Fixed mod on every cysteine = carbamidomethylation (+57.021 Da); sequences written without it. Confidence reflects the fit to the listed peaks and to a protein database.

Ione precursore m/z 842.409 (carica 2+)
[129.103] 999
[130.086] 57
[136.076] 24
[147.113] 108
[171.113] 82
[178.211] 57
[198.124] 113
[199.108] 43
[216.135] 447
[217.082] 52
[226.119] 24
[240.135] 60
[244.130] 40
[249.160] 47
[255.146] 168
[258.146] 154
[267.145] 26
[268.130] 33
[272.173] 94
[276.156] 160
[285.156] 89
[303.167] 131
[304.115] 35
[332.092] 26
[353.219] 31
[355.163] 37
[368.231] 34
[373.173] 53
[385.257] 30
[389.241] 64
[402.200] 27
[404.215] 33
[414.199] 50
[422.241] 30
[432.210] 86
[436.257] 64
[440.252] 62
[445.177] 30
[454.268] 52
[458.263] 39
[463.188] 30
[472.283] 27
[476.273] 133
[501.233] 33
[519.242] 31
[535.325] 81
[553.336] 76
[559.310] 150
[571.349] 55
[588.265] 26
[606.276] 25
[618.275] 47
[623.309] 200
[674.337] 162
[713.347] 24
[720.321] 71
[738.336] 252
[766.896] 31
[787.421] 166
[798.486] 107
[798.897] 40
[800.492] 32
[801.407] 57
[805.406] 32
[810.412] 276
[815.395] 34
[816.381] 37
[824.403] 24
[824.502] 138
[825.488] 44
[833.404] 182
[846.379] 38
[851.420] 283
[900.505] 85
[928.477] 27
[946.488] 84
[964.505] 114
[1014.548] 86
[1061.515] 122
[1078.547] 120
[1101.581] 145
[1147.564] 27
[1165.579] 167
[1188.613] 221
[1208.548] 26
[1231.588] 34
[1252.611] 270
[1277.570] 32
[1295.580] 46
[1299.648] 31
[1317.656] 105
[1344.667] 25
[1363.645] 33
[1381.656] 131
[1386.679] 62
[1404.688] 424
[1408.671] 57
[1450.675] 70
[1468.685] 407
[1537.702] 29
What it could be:
1) SKSESSNLLDM[Oxidation]SIEK | 99%
PTMs: oxidation on M11 | Molecular formula: C68H118N18O29S | Calculated monoisotopic mass: 1682.8033 Da | Share of listed intensity explained: 80% | Measured neutral mass: 1682.803 Da | Residues whose order the peaks leave open: none
Annotated peaks: y1 (147.113); y2 (276.156); y3 (389.241); y4 (476.273); y5 (623.309); y6 (738.336); y7 (851.420); y8 (964.505); y9 (1078.547); y10 (1165.579); y11 (1252.611); y12 (1381.656); y13 (1468.685); y14++ (798.897); b2 (216.135); b3 (303.167); b4 (432.210); b5 (519.242); b6 (606.276); b7 (720.321); b8 (833.404); b9 (946.488); b10 (1061.515); b11 (1208.548); b12 (1295.580); b13 (1408.671); b14 (1537.702); y1-H2O (129.103); y1-NH3 (130.086); y2-H2O (258.146); y4-H2O (458.263); y5-CH4SO (559.310); y6-CH4SO (674.337); y7-CH4SO (787.421); y8-CH4SO (900.505); y9-CH4SO (1014.548); y10-CH4SO (1101.581); y10-H2O (1147.564); y11-CH4SO (1188.613); y12-CH4SO (1317.656); y12-H2O (1363.645); y13-CH4SO (1404.688); y13-H2O (1450.675); y14-CH4SO++ (766.896); b2-H2O (198.124); b2-NH3 (199.108); b3-H2O (285.156); b4-H2O (414.199); b5-H2O (501.233); b6-H2O (588.265); b8-H2O (815.395); b8-NH3 (816.381); b9-H2O (928.477); b12-CH4SO (1231.588); b12-H2O (1277.570); b13-CH4SO (1344.667); a4 (404.215); a8 (805.406); parent-CH4SO++ (810.412); int(SE) (217.082); int(SES) (304.115); int(SSNL) (402.200); int(LDM[Oxidation]S) (463.188)

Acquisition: Species: Borreliella burgdorferi. Experimental condition: run type: fraction series; strain: B31-5A4; extract: total proteome, high pH reversed-phase fractionation; fraction: fraction 14.